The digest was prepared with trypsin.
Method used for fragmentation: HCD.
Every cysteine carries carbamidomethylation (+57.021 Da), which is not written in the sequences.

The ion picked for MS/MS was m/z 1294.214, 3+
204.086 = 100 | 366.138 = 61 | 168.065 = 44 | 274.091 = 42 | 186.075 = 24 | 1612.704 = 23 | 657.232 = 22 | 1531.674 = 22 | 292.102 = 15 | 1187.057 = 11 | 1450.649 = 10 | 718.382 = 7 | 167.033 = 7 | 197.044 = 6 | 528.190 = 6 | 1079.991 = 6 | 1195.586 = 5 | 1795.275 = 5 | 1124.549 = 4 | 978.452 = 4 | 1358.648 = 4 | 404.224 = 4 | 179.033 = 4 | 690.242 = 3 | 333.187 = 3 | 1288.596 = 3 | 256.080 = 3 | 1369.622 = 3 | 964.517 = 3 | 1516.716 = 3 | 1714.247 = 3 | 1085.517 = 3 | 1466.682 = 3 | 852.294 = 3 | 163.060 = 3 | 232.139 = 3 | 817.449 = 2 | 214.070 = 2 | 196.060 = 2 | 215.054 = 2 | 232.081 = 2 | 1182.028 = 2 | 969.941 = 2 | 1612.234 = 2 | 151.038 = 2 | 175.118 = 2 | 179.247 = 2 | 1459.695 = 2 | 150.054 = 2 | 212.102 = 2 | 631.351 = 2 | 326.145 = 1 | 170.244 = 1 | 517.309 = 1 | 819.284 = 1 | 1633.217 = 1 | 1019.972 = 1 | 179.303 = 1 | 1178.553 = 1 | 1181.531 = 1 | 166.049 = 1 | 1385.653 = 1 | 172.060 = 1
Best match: ITPNNN[Glycan:HexNAc3Hex5NeuAc1]GTYACFVSNLATGR
Confidence in the match: 90%
Lower-ranked matches: none found
Monoisotopic mass: 3879.6250 Da; Share of listed intensity explained: 82%; Bond coverage: 15 of 19; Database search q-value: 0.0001
What each peak is: 175.12 y(1), 232.14 y(2), 333.19 y(3), 404.22 y(4), 517.31 y(5), 631.35 y(6), 718.38 y(7), 817.45 y(8), 964.52 y(9), 1124.55 y(10), 1195.59 y(11), 1358.65 y(12), 1459.70 y(13), 1516.72 y(14), 978.45 y(18)^2, 1178.55 y(11)-NH3, 969.94 y(18)-NH3^2, 1019.97 y(19)-H2O^2, 168.07 HexNAc-2H2O, 186.08 HexNAc-H2O, 204.09 HexNAc, 274.09 NeuAc-H2O, 292.10 NeuAc, 366.14 HexHexNAc, 528.19 Hex2HexNAc, 657.23 HexHexNAcNeuAc, 1085.52 Y0^2, 1187.06 Y1^2, 1288.60 Y2^2, 1369.62 Y3^2, 1450.65 Y4^2, 1531.67 Y5^2, 212.10 internal-PN, 326.15 internal-PNN